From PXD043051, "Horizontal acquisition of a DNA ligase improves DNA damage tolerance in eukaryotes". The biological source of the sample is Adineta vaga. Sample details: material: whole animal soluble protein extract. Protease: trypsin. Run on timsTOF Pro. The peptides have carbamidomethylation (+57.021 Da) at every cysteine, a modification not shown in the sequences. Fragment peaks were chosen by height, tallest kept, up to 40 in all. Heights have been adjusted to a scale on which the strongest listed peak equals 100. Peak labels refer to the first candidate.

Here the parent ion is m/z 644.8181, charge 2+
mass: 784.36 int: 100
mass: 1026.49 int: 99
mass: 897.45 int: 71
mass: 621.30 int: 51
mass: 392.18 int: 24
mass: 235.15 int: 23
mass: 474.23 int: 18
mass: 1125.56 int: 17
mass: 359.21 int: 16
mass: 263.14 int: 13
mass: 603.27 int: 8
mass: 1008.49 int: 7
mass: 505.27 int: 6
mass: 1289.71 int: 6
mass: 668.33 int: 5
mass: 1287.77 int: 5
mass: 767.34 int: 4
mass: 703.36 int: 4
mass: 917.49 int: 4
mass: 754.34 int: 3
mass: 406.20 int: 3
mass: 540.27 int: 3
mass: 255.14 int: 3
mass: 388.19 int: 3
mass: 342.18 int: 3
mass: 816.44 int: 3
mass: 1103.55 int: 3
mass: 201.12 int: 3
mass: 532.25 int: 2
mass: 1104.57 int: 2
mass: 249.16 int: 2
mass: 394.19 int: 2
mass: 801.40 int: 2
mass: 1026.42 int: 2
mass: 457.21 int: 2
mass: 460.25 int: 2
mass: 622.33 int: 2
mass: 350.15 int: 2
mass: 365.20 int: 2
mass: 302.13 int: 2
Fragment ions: 235.15 a2+ | 255.14 y2-NH3+ | 263.14 b2+ | 342.18 y3-NH3+ | 359.21 y3+ | 388.19 int(ELY-H2O) | 392.18 b3+ | 406.20 int(ELY) | 474.23 y4+ | 505.27 b4+ | 621.30 y5+ | 668.33 b5+ | 767.34 y6-NH3+ | 784.36 y6+ | 897.45 y7+ | 1008.49 y8-H2O+ | 1026.49 y8+ | 1125.56 y9+
Match: YVELYFDSPR (secure, 99%)
Mods: none; Monoisotopic mass: 1287.6136 Da; Share of listed intensity explained: 87%; Bonds covered: 7 of 9; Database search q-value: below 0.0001; Observed mass: 1287.622 Da